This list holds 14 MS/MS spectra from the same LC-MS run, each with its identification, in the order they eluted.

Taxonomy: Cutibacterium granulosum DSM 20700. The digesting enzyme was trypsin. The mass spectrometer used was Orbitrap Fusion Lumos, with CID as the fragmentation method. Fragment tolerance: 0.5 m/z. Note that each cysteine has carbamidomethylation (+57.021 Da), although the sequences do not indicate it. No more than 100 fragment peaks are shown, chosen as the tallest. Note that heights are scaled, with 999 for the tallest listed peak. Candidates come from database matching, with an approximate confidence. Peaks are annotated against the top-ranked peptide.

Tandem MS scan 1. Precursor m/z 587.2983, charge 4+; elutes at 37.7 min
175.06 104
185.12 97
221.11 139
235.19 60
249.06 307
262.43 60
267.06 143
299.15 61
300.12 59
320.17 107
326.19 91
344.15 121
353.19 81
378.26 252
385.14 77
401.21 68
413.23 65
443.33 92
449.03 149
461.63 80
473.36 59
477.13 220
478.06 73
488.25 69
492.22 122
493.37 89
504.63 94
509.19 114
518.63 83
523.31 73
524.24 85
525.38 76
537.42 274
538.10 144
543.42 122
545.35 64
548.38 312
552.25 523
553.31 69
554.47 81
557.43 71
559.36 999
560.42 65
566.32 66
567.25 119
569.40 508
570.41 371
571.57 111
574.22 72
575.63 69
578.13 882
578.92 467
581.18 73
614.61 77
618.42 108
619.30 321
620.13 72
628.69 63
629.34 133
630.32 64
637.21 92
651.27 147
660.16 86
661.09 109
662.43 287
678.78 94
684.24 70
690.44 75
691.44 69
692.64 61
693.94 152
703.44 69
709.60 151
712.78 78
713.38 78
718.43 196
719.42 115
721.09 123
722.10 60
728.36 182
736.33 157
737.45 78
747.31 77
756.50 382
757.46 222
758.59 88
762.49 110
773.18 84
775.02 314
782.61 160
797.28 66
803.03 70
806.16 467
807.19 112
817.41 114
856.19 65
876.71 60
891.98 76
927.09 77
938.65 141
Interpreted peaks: b2-H2O 249.06, b2 267.06, b4-H2O 477.13, b4-H2O isotope 478.06, y4 492.22, y10++ 537.42, b5 566.32, b18+++ or b6-H2O 619.30, y5 629.34, y5 isotope 630.32, b6 or b12++ 637.21, y19+++ 651.27, y12++ 662.43, b7-H2O 718.43, b7-H2O isotope 719.42, b15-H2O++ 721.09, b7 736.33, b7 isotope 737.45, y14++ 756.50, y15++ 806.16, b8-H2O 817.41
Best candidate: EHEVAAVVSTHIGAGMQHTIMK
Match confidence: 99%
Close rivals: none found

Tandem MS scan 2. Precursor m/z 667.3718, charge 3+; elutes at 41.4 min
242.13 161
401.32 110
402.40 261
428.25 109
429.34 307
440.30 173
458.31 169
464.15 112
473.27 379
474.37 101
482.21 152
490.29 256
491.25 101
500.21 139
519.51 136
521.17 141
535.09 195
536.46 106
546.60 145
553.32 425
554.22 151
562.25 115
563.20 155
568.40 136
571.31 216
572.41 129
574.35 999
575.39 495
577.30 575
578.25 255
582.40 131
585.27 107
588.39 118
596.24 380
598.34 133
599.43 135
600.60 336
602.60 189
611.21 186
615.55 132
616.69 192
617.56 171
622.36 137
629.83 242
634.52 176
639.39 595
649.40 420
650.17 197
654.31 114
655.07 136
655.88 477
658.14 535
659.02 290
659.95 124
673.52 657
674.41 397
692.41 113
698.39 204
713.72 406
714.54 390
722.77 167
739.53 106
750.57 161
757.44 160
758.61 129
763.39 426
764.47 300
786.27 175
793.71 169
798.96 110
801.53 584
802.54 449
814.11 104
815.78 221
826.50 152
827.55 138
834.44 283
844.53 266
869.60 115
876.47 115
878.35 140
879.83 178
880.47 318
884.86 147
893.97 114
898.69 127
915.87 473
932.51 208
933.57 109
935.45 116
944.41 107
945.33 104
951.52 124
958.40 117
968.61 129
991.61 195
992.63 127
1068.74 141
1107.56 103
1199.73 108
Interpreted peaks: b2 242.13, y3 402.40, y4 473.27, y4 isotope 474.37, b9++ 535.09, y5 574.35, y5 isotope 575.39, b5 598.34, b10++ 600.60, y6 673.52, b12++ or b6 713.72, y7 801.53, y14++ 815.78, y8 932.51, y8 isotope 933.57, y16++ 944.41, b9 1068.74, b10 1199.73
Best candidate: IKENLDKNLMQVTALNR
Match confidence: 99%
Close rivals: none found

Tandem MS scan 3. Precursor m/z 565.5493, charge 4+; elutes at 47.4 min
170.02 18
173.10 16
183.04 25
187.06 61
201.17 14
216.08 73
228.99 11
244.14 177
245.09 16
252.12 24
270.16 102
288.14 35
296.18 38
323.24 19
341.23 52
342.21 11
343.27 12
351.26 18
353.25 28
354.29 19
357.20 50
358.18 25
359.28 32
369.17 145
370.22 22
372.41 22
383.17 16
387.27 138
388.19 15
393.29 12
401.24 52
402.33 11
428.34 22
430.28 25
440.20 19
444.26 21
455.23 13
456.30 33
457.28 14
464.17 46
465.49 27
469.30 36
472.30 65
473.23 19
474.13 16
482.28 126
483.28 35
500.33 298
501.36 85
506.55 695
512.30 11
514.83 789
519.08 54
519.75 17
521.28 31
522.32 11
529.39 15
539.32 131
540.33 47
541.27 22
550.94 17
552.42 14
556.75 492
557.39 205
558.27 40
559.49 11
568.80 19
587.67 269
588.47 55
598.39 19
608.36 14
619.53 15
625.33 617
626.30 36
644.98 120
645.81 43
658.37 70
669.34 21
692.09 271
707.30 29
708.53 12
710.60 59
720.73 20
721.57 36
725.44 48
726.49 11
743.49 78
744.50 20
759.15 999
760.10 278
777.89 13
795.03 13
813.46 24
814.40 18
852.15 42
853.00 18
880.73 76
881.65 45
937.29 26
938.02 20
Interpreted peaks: b2 187.06, b3-H2O 270.16, b3 288.14, b4-H2O 369.17, b4-H2O isotope 370.22, b4 387.27, b4 isotope 388.19, b5-H2O 482.28, b5-H2O isotope 483.28, b5 500.33, b5 isotope 501.36, y15+++ 506.55, b6-H2O 539.32, b6-H2O isotope 540.33, b6 557.39, b6 isotope 558.27, y17+++ or y12-H2O++ 587.67, y18+++ 625.33, y13++ 644.98, y7 669.34, y20+++ 692.09, y14++ 710.60, b7-H2O 725.44, b7-H2O isotope 726.49, y15++ 759.15, y9 813.46, y16++ 852.15
Best candidate: VSTVIGWPMPHLQGSASVHGAK
Match confidence: 99%
Close rivals: none found

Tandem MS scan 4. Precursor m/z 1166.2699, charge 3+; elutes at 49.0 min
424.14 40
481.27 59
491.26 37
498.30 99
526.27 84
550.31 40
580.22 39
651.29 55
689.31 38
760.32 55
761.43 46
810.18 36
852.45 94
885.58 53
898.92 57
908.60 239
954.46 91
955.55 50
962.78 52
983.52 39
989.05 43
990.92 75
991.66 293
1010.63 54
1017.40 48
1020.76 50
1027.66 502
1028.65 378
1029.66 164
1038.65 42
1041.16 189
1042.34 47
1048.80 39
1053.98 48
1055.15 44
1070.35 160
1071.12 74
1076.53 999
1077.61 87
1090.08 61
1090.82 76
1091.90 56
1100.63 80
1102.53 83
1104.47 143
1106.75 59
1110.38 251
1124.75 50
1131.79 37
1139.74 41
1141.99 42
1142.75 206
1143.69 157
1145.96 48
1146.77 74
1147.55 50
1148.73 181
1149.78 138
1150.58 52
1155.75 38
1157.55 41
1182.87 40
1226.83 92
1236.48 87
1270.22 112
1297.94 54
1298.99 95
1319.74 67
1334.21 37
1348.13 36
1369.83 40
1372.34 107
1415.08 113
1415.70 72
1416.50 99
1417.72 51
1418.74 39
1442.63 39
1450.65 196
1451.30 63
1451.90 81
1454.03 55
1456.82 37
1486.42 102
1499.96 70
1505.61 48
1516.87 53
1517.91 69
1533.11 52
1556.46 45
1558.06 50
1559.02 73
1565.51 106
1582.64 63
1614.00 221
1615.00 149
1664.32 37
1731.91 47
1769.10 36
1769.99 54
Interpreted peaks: y4 526.27, y5 689.31, y6 760.32, y9 1027.66, y9 isotope 1028.65, y20++ 1090.08, y10 1142.75, y10 isotope 1143.69, y21++ 1146.77, b26-H2O++ 1226.83, y25++ 1297.94, y27++ 1415.08, y28++ 1450.65, y13 1456.82, b31++ 1486.42, b17 1516.87
Best candidate: VATPGTAASM[Oxidation]GSSAIVVGRPITQADDPVAAYHTIR
Match confidence: 90%
Close rivals: none found

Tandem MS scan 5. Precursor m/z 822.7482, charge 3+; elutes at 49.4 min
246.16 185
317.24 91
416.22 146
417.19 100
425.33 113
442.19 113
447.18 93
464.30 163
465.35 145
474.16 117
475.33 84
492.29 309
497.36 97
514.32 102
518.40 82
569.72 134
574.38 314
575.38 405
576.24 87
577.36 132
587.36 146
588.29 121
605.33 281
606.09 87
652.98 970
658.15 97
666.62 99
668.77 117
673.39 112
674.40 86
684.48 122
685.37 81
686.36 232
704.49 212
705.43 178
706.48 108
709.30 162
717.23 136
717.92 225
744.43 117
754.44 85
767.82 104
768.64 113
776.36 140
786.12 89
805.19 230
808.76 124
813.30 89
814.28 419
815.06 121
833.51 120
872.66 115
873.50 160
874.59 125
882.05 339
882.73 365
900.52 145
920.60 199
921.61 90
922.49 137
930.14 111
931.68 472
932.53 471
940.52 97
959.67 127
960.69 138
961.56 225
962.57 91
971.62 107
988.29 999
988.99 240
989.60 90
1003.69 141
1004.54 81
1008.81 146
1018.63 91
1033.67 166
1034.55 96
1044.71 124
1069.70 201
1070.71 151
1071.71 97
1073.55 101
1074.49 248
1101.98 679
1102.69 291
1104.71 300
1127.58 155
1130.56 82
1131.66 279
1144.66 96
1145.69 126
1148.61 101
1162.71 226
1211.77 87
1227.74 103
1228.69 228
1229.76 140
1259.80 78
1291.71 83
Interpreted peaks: a5 464.30, b5 492.29, y4 518.40, a6 577.36, b6-H2O 587.36, b6 605.33, y12++ 652.98, b7 704.49, y14++ 767.82, b8 833.51, y16++ 882.05, y17++ 931.68, y18++ 988.29, b10 1033.67, b10 isotope 1034.55, y19++ 1044.71, y21++ 1101.98, b11-H2O 1144.66, b11 1162.71, b12 1259.80
Best candidate: YTGGILVEVTEPPAGGM[Oxidation]PYKQDK
Match confidence: 99%
Close rivals: none found

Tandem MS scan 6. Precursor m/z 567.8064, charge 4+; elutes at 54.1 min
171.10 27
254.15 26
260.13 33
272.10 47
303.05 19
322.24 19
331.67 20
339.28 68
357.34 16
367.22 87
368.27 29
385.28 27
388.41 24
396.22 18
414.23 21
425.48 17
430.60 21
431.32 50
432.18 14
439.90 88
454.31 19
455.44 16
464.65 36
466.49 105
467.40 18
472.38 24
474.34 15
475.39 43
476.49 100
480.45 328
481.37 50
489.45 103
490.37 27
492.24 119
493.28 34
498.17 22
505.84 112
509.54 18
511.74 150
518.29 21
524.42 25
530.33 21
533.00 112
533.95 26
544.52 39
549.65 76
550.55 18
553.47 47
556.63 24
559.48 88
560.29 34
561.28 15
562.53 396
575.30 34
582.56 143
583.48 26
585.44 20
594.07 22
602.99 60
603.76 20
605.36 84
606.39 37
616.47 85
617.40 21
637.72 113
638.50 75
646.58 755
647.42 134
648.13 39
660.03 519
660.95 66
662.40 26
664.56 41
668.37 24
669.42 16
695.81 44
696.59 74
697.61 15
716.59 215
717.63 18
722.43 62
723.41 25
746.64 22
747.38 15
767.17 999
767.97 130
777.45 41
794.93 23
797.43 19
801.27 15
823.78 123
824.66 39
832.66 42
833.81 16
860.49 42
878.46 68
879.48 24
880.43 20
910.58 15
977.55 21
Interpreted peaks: y2 260.13, b8++ 439.90, y8++ 476.49, b9++ 489.45, b4 492.24, b4 isotope 493.28, y9++ 533.00, y10++ 582.56, b5 605.36, b5 isotope 606.39, y11++ 646.58, b6 662.40, b7 777.45, b8 878.46, b8 isotope 879.48, b9 977.55
Best candidate: RGDYLGDTVQVIPHITNEIK
Match confidence: 98%
Close rivals: none found

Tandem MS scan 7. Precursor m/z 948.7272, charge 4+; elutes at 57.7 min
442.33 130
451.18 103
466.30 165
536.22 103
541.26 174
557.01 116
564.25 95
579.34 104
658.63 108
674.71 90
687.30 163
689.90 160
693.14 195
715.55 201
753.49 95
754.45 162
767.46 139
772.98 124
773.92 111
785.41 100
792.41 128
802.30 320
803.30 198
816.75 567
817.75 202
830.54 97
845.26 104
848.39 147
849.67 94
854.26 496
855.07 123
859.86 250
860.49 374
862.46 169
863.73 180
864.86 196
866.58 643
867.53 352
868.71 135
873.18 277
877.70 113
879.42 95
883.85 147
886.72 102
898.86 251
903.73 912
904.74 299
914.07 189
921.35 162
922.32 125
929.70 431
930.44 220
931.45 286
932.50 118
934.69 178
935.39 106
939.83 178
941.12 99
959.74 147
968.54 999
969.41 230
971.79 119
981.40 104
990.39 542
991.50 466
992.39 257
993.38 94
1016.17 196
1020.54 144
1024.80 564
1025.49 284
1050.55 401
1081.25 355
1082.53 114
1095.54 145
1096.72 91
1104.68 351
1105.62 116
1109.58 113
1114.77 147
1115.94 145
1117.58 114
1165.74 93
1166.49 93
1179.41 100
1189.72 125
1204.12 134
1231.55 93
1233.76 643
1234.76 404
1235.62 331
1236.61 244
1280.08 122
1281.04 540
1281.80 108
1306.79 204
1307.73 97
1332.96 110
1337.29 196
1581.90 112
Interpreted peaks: b4 442.33, y12++ 658.63, b15++ or y15++ 816.75, b8 862.46, b16++ 873.18, y17++ 903.73, b17++ 929.70, y9 or y19++ 1024.80, y20++ or b20++ 1081.25, b10 1104.68, b10 isotope 1105.62, b11 1233.76, b11 isotope 1234.76
Best candidate: KLAEVTGYEIEPADDLIESSSDNGAYITVHSAIKR
Match confidence: 99%
Close rivals: none found

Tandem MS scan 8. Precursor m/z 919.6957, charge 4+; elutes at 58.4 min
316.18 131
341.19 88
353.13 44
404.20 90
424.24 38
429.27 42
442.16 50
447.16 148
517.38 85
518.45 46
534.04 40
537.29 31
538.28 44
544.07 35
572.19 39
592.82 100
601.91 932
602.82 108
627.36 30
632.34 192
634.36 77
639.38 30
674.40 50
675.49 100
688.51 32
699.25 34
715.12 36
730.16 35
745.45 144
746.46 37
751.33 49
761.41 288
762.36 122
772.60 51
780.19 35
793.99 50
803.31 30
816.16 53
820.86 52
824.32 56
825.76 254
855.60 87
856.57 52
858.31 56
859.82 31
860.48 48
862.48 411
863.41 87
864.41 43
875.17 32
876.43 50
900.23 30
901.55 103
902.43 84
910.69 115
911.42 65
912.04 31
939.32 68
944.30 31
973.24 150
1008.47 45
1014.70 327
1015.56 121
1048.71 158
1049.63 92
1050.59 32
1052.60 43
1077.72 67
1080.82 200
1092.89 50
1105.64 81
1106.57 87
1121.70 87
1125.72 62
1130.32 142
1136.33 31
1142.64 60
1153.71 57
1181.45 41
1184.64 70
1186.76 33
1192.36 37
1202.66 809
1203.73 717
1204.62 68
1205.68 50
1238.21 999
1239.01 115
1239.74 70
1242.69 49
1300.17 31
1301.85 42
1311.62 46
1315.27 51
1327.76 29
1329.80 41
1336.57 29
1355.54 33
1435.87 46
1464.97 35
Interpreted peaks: b3 316.18, y4 404.20, b4 447.16, y5 517.38, y11++ 601.91, b6-H2O 627.36, y6 632.34, y7 761.41, y7 isotope 762.36, b21+++ 825.76, b15++ 855.60, y8 862.48, y8 isotope 863.41, y10 1105.64, y11-H2O 1184.64, y11 1202.66, y11 isotope 1203.73
Best candidate: TDVMPTTQSQFHHAKPVYEYLPGWTEDITGAR
Match confidence: 99%
Close rivals: none found

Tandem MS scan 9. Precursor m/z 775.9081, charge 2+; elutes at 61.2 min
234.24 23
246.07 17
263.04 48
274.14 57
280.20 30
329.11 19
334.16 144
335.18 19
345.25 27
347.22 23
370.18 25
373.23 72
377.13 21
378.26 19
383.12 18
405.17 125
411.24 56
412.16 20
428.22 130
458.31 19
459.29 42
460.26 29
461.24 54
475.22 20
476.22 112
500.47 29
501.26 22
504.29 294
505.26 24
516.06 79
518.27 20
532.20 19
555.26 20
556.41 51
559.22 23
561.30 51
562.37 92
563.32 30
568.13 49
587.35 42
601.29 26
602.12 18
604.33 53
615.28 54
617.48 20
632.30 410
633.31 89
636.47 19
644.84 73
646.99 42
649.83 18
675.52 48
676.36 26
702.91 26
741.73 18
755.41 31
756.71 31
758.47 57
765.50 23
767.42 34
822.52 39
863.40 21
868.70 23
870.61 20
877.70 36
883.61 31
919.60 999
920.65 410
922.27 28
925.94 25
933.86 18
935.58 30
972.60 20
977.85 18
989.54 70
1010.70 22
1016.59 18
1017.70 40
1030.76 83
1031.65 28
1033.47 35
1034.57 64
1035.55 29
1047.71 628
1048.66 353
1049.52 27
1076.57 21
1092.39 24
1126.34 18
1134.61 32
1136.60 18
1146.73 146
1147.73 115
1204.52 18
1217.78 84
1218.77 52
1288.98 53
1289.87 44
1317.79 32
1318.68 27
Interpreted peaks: y2 234.24, b2 263.04, b3 334.16, y3 347.22, a4 377.13, b4 405.17, a5 476.22, b5 504.29, b5 isotope 505.26, y6 562.37, y6 isotope 563.32, a6 604.33, b6-NH3 615.28, b6 632.30, b6 isotope 633.31, y7 675.52, y7 isotope 676.36, y8 822.52, y9 919.60, y9 isotope 920.65, b9-NH3 972.60, b9 989.54, y10 1047.71, y10 isotope 1048.66, b10 1076.57, y11 1146.73, y11 isotope 1147.73, y12 1217.78, y12 isotope 1218.77, b13 1317.79, b13 isotope 1318.68
Best candidate: MMAAVQPFLSGAISK
Match confidence: 99%
Close rivals: none found

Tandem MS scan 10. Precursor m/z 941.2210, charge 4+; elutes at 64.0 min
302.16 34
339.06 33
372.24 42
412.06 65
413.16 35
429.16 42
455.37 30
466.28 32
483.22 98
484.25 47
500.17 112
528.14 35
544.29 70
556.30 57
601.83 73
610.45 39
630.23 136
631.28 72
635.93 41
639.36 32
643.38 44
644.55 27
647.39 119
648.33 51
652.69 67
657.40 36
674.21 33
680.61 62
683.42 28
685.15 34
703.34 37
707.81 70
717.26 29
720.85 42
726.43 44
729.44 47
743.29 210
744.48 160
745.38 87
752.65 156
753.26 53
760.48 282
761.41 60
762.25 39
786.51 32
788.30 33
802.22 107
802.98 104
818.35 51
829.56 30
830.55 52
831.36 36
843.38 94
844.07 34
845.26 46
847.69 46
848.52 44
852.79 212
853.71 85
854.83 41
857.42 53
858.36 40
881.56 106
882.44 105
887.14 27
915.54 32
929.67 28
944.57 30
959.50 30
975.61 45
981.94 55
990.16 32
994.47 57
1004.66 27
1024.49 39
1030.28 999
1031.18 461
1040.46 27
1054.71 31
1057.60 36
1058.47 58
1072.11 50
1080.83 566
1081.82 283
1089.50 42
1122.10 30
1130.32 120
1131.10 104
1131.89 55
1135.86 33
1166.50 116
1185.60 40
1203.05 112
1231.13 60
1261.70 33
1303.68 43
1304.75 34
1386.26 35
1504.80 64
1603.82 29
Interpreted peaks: b4 429.16, b5-NH3 483.22, b5 500.17, b6-NH3 630.23, b6-NH3 isotope 631.28, b6 647.39, b6 isotope 648.33, y5 680.61, b14++ 752.65, b7 760.48, b7 isotope 761.41, b15++ 802.22, b16-H2O++ 843.38, b16++ 852.79, y14++ 881.56, b9 975.61, y17++ 1030.28, y18++ 1080.83, b10 1089.50, y19++ 1130.32, b11-NH3 1185.60, b12 1303.68, b12 isotope 1304.75
Best candidate: QDNAAFLSQNITEAVTPTVPEGYVHVYHQYTIR
Match confidence: 99%
Close rivals: none found

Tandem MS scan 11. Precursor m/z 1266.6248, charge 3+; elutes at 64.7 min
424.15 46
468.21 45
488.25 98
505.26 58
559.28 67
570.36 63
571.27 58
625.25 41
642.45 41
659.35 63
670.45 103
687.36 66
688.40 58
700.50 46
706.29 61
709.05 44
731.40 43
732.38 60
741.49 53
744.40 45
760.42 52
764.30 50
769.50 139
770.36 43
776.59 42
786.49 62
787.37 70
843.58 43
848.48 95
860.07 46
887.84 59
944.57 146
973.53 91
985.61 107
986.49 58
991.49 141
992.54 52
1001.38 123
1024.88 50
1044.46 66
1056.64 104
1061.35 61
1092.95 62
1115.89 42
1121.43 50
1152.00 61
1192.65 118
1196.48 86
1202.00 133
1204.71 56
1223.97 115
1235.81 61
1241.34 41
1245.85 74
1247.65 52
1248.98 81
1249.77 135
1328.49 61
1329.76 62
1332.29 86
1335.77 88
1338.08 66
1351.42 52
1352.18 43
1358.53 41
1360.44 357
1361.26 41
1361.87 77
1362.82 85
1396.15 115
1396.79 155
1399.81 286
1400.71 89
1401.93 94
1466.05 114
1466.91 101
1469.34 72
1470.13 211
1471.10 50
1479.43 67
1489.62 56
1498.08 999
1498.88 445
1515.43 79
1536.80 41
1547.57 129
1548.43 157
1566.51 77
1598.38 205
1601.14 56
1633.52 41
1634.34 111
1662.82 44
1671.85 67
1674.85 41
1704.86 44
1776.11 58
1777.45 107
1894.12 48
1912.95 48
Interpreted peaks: b7-H2O 687.36, y6-NH3 760.42, b8-H2O 786.49, b9-H2O 843.58, y7 848.48, y16++ 944.57, y8 985.61, y8 isotope 986.49, b10-NH3 991.49, b10-NH3 isotope 992.54, y17++ 1001.38, y9 1056.64, y21++ or b13 1223.97, b24++ 1248.98, y24++ 1360.44, b26-H2O++ 1362.82, y25++ 1396.15, y12 1399.81, y12 isotope 1400.71, y26++ 1469.34, y27++ 1498.08, y28++ 1547.57, y30++ 1633.52, y14 1674.85
Best candidate: VFGNDATVGFAGSQGNFQLNVFKPVM[Oxidation]AHACLESIR
Match confidence: 99%
Close rivals: none found

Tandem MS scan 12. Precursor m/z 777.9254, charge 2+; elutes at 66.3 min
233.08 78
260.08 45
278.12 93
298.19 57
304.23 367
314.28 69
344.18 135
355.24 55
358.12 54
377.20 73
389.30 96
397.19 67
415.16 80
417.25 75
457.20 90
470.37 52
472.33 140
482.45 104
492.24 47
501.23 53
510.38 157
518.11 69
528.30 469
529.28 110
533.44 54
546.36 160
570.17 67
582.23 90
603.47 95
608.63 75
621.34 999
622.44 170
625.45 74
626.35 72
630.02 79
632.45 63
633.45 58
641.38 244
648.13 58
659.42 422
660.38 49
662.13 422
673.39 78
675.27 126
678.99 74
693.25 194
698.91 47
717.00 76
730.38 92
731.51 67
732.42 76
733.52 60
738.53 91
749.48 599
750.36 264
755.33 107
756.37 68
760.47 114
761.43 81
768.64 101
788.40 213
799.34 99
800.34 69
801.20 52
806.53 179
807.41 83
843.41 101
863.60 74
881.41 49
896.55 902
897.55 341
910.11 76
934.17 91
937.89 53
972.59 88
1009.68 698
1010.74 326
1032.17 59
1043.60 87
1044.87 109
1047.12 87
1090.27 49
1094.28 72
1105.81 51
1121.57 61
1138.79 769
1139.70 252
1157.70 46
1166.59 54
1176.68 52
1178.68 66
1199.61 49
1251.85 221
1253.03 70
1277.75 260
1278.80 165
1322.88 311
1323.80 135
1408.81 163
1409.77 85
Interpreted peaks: b2 233.08, y2 278.12, b3 304.23, y3 377.20, a4 389.30, b4 417.25, b5-H2O 528.30, b5-H2O isotope 529.28, b5 546.36, y5-H2O 603.47, y5 621.34, y5 isotope 622.44, b6-H2O 641.38, b6 659.42, b6 isotope 660.38, y11++ 662.13, y6-NH3 732.42, y6 749.48, y6 isotope 750.36, b7-H2O 788.40, b7 806.53, b7 isotope 807.41, y7 896.55, y7 isotope 897.55, y8 1009.68, y8 isotope 1010.74, y9 1138.79, y9 isotope 1139.70, b10 1178.68, y10 1251.85, y10 isotope 1253.03, b11 1277.75, b11 isotope 1278.80, y11 1322.88, y11 isotope 1323.80, b12 1408.81, b12 isotope 1409.77
Best candidate: TMALELFKPFVMK
Match confidence: 99%
Close rivals: none found

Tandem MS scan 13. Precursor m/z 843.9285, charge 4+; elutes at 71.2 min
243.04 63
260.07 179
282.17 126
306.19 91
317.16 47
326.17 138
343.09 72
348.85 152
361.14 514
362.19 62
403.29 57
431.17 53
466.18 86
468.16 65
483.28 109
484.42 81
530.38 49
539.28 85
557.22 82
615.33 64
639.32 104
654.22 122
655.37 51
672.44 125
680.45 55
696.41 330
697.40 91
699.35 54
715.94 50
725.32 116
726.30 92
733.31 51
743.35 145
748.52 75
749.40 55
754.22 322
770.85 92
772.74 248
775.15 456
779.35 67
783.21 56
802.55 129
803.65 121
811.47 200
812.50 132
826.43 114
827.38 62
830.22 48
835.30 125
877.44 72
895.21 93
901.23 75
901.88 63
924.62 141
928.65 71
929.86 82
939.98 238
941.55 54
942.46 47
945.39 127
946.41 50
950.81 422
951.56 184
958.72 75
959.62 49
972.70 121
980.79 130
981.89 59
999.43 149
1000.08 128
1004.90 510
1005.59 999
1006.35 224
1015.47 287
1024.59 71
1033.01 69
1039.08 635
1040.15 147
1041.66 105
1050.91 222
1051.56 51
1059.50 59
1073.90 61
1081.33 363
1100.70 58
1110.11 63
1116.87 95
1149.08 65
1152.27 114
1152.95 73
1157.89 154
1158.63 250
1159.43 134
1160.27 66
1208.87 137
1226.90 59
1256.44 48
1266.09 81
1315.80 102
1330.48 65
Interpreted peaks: b2-NH3 243.04, b2 260.07, y2 306.19, b3-H2O 343.09, y6++ 348.85, b3 361.14, b3 isotope 362.19, b5-H2O 539.28, b5 557.22, y5 639.32, b6-H2O or y18+++ 654.22, b6 672.44, y6 696.41, y6 isotope 697.40, b7-H2O 725.32, b7 743.35, y14++ 802.55, y7 811.47, y7 isotope 812.50, b8-H2O 826.43, y8 924.62, y18++ 980.79, y28+++ 1004.90, b10 1059.50, y30+++ 1081.33, y21++ 1157.89, y24++ 1315.80
Best candidate: MQTPVDATNTPAWATLAHLQSTLIDGPHVMR
Match confidence: 99%
Close rivals: none found

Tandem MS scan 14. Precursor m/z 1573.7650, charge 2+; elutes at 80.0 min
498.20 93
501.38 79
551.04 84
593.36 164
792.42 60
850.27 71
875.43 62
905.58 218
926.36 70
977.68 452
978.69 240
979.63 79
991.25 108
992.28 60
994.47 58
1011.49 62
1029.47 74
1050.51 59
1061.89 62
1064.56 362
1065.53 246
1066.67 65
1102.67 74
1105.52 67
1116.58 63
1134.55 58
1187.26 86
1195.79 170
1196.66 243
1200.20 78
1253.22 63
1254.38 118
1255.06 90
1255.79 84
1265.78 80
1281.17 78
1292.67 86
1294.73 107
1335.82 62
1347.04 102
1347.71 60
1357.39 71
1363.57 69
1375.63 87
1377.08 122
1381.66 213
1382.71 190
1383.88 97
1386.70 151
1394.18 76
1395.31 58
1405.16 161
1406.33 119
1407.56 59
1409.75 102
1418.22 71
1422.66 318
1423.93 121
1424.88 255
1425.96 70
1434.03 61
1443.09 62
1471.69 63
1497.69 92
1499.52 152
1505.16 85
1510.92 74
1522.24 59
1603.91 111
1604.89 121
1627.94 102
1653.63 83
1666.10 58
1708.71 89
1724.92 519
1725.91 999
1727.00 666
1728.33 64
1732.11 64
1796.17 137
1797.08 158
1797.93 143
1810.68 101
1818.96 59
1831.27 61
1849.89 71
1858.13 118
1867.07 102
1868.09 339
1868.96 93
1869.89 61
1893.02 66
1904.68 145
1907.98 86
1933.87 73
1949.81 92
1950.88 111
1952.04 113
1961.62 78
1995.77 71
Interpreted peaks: y5 593.36, b8-H2O 905.58, y9 977.68, y9 isotope 978.69, y10 1064.56, y10 isotope 1065.53, a10 1105.52, y11 1195.79, y12 1294.73, y13 1381.66, y13 isotope 1382.71, b13 1422.66, y15 1627.94, y16 1724.92, y18-NH3 1849.89, y18 1867.07, b18-H2O 1933.87
Best candidate: IDALTFDFPIM[Oxidation]AAPMDSVMSPSTVIEFGK
Match confidence: 90%
Close rivals: none found